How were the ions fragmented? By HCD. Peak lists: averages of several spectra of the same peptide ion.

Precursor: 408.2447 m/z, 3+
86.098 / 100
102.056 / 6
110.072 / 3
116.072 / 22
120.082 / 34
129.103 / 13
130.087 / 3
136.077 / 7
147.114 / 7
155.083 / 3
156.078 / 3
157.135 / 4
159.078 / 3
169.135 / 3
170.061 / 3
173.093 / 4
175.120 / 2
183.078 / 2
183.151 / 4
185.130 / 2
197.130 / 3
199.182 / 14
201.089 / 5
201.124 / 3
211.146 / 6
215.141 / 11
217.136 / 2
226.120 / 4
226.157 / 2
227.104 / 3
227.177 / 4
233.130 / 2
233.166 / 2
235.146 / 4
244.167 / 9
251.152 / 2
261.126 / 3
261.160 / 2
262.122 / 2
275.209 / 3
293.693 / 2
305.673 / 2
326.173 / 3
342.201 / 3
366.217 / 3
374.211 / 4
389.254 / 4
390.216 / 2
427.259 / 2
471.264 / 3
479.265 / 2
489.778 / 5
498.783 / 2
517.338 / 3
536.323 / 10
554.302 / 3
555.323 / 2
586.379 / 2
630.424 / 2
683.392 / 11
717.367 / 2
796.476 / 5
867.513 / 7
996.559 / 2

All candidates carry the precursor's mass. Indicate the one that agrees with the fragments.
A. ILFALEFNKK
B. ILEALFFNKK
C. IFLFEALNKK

B, sequence ILEALFFNKK.

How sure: 99%
Peak labels: 86.098: imm(L/I), 120.082: imm(F), 199.182: a2, 129.103: y1-H2O, 683.392: y5, 536.323: y4, 867.513: y7, 147.114: y1, 102.056: imm(E), 201.089: EA internal, 489.778: y8-H2O(2+), 796.476: y6, 173.093: EA-CO internal, 389.254: y3, 227.177: b2, 157.135: AL-CO internal, 130.087: y1-NH3, 275.209: y2, 342.201: y5(2+), 479.265: ALFF internal, 996.559: y8, 261.160: LF internal, 555.323: y9(2+), 183.078: EA-H2O internal, 233.166: LF-CO internal, 262.122: FN internal, 427.259: b4, 498.783: y8(2+), 185.130: AL internal, 390.216: FNK internal